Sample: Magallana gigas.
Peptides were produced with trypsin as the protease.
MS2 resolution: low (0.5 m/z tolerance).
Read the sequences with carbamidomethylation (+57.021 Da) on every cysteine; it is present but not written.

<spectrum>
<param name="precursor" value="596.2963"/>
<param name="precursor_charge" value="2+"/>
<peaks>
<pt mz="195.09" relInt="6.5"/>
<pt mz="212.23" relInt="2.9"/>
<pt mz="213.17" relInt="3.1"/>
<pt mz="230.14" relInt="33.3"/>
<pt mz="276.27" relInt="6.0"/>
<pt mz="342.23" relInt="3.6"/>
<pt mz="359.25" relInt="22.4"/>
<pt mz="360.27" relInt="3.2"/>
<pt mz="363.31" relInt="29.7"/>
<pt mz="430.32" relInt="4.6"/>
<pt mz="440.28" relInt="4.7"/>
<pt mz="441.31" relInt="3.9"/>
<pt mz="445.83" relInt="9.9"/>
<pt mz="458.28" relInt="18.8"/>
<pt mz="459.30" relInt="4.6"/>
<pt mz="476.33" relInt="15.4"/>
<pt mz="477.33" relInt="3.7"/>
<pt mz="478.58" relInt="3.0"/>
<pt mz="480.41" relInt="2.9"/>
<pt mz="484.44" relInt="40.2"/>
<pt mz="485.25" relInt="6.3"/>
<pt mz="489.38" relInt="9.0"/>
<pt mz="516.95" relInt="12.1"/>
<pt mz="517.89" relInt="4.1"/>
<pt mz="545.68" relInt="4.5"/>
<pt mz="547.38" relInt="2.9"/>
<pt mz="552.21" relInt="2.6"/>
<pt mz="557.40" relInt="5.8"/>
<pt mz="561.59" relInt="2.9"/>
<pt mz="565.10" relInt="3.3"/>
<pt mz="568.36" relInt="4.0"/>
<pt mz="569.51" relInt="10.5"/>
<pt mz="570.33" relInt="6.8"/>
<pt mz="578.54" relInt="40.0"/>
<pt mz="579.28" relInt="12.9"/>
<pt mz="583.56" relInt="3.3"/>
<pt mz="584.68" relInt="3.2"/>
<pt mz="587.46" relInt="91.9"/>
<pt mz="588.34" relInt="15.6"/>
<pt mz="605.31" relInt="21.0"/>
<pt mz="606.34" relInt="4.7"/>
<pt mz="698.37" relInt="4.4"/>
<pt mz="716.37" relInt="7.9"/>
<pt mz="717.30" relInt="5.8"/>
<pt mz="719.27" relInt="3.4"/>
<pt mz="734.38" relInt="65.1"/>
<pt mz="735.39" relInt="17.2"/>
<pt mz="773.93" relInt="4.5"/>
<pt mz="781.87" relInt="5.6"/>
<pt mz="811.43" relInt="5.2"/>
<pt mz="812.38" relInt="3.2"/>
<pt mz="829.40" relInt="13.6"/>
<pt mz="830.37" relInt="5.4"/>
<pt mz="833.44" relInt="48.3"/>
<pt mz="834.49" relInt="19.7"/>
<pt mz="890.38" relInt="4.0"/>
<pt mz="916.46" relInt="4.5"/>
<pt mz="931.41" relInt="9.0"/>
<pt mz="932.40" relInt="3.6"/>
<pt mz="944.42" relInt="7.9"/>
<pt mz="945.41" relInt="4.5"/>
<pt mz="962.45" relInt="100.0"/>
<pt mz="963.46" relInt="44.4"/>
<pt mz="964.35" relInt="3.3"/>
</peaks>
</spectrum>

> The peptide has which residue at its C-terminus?
Residue: arginine (R).

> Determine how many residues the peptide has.
10 residues.

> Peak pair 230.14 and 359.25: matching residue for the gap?
The difference is 129.11, which corresponds to glutamate (E), residue mass 129.04.

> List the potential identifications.
- TQEVEELSTR (prob. 99%)

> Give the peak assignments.
962.45 → y8
587.46 → precursor-H2O^2+
734.38 → y6
833.44 → y7
963.46 → y8 iso1
230.14 → b2
363.31 → y3
359.25 → b3
605.31 → y5
834.49 → y7 iso1
458.28 → b4
735.39 → y6 iso1
476.33 → y4
829.40 → b7
944.42 → y8-H2O
276.27 → y2
830.37 → b7 iso1
811.43 → b7-H2O
606.34 → y5 iso1
440.28 → b4-H2O
430.32 → a4
916.46 → b8
698.37 → b6-H2O
477.33 → y4 iso1
342.23 → b3-NH3
360.27 → b3 iso1
213.17 → b2-NH3
212.23 → b2-H2O

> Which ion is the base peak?
m/z 962.45 is labelled y8, which refers to the last 8 residues (EVEELSTR), charge 1+.

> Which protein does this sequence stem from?
Mitochondria-eating protein C-terminal domain-containing protein (A0A8W8KMA0), residues 337 to 346.

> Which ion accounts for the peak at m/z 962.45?
The signal at m/z 962.45 corresponds to y8, namely the last 8 residues (EVEELSTR), charge 1+.